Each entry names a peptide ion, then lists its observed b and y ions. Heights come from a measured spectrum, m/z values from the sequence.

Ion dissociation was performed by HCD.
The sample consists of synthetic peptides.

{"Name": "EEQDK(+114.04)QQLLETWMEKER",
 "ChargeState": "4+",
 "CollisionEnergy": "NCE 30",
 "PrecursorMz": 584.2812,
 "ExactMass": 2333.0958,
 "mzs": [175.119, 216.632, 259.092, 304.162, 346.673, 372.662, 387.151, 407.869, 432.257, 436.691, 439.713, 490.237, 500.720, 502.178, 554.758, 557.262, 561.299, 611.300, 649.991, 667.842, 692.340, 731.872, 744.316, 795.901, 872.374, 878.419, 979.467, 1108.509, 1221.593],
 "intensities": [80, 10, 60, 60, 30, 10, 20, 30, 100, 20, 110, 390, 20, 20, 460, 20, 200, 999, 40, 579, 310, 160, 30, 50, 30, 210, 220, 140, 40],
 "label": ["y1", "y3^2", "b2", "y2", "y5^2", "b5^2", "b3", "y9^3", "y3", "b6^2", "y6^2", "y7^2", "b7^2", "b4", "y8^2", "b8^2", "y4", "y9^2", "y14^3", "y10^2", "y5", "y11^2", "b5", "y12^2", "b6", "y6", "y7", "y8", "y9"]}

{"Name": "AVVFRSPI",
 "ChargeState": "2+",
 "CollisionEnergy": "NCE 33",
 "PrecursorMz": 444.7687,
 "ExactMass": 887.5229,
 "mzs": [171.113, 229.155, 270.181, 316.187, 359.716, 472.288, 573.351, 619.356, 660.383, 718.425, 817.493],
 "intensities": [280, 100, 40, 50, 30, 110, 20, 599, 20, 999, 20],
 "label": ["b2", "y2", "b3", "y3", "y6^2", "y4", "b5", "y5", "b6", "y6", "y7"]}

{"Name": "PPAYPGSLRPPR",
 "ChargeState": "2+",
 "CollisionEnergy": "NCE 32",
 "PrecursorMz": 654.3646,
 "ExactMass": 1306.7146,
 "mzs": [175.119, 195.113, 266.150, 272.172, 369.224, 429.213, 440.262, 521.793, 557.312, 605.838, 782.463, 879.516, 939.505, 1042.579, 1113.616, 1210.669],
 "intensities": [120, 70, 160, 30, 180, 290, 90, 100, 60, 999, 20, 430, 80, 60, 50, 60],
 "label": ["y1", "b2", "b3", "y2", "y3", "b4", "y8^2", "y9^2", "y10^2", "y11^2", "y7", "y8", "b9", "y9", "y10", "y11"]}